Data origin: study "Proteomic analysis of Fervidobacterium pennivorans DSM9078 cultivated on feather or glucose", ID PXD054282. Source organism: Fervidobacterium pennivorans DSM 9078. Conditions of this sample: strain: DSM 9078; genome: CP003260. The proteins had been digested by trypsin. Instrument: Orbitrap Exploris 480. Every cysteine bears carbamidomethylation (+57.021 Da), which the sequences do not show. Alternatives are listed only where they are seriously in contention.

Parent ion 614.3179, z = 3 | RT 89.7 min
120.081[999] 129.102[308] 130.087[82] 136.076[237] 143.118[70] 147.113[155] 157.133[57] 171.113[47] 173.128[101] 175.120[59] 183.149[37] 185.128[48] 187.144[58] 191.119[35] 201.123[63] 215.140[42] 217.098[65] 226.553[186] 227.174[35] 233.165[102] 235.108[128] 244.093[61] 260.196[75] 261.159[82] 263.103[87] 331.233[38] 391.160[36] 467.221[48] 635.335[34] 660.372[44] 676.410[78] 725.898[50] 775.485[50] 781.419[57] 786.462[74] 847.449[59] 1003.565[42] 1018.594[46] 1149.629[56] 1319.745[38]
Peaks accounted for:
147.113	y1
260.196	y2
331.233	y3
676.410	y6
775.485	y7
1018.594	y9
1149.629	y10
1319.745	y12
660.372	y12^2
725.898	y13^2
847.449	y15^2
263.103	b2
391.160	b3
129.102	y1-H2O
130.087	y1-NH3
781.419	y14-NH3^2
235.108	a2
143.118	int GL-CO
157.133	int LA-CO
171.113	int GL
173.128	int VT-CO
185.128	int LA
201.123	int VT
244.093	int DQ
120.081	F immonium
Proposed peptide: FDQMGLMDKVTMLAIK
Probability: 0.99
Theoretical neutral mass: 1839.9297 Da; Precursor mass error: +1.2 ppm; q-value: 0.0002; Species: Fervidobacterium pennivorans; Measured neutral mass: 1839.932 Da